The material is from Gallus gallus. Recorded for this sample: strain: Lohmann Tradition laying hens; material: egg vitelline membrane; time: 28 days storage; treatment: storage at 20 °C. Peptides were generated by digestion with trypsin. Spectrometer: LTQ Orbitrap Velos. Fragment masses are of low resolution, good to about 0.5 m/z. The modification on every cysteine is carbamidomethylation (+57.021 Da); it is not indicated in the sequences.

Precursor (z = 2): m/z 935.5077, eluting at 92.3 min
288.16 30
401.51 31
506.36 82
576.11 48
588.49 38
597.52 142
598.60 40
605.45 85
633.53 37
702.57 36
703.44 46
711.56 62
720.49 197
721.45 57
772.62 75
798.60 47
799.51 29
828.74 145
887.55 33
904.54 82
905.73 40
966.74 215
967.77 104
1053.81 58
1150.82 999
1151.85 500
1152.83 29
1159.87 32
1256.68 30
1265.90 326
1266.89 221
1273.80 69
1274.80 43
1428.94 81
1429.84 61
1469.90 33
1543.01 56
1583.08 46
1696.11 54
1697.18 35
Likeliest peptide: TLINYDPSPASNPVIIR [99%]
Monoisotopic mass: 1868.9996 Da; Precursor error: +0.7 ppm; Share of listed intensity explained: 94%; Bonds covered: 13 of 16; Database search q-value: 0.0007; Observed mass: 1869.001 Da; Order not shown by the fragments: T1-L2, P9-A10, P13-V14
Annotated peaks: 401.51: y3 | 597.52: y5 | 711.56: y6 | 798.60: y7 | 966.74: y9 | 1053.81: y10 | 1150.82: y11 | 576.11: y11^2 | 1265.90: y12 | 633.53: y12^2 | 1428.94: y13 | 1543.01: y14 | 828.74: y15^2 | 605.45: b5 | 720.49: b6 | 904.54: b8 | 1159.87: b11 | 1273.80: b12 | 1469.90: b14 | 1583.08: b15 | 1696.11: b16 | 588.49: b5-17 | 702.57: b6-18 | 703.44: b6-17 | 887.55: b8-17 | 1256.68: b12-17 | 598.60: y5 13C | 721.45: b6 13C | 905.73: b8 13C | 967.77: y9 13C | 1151.85: y11 13C | 1266.89: y12 13C | 1274.80: b12 13C | 1429.84: y13 13C | 1697.18: b16 13C